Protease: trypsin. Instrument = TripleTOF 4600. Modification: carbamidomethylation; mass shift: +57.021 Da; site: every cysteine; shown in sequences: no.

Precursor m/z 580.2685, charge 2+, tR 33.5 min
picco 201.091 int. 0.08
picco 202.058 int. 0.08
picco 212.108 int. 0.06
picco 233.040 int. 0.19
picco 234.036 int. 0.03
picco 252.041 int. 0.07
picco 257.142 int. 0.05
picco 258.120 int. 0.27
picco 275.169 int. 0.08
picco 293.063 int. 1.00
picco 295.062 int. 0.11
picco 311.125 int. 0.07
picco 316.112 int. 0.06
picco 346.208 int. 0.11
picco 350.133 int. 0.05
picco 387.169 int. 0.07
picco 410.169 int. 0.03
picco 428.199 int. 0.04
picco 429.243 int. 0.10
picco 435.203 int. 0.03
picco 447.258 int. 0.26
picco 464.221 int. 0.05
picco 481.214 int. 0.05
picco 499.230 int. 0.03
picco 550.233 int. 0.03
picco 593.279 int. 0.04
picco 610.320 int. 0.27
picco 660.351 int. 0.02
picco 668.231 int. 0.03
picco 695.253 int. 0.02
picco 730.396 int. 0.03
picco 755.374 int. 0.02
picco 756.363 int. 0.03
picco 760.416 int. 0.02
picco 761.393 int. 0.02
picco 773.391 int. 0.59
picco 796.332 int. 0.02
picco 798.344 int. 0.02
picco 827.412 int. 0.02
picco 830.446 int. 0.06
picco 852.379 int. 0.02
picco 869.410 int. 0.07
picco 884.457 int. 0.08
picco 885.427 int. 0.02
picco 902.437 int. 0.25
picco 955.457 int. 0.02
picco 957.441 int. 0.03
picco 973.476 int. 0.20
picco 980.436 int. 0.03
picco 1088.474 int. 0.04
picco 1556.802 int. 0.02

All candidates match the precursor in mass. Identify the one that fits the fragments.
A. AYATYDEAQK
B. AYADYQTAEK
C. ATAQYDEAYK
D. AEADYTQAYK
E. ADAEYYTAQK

Option E. b and y ions matched to peaks: 3 for A, 1 for B, 1 for C, 3 for D and 8 for E.

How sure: 99%
Fragment ions: y2 = 275.17 | y3 = 346.21 | y4 = 447.26 | y5 = 610.32 | y6 = 773.39 | y7 = 902.44 | y8 = 973.48 | y9 = 1088.47 | y4-H2O = 429.24 | y6-H2O = 755.37 | y6-NH3 = 756.36 | y8-H2O = 955.46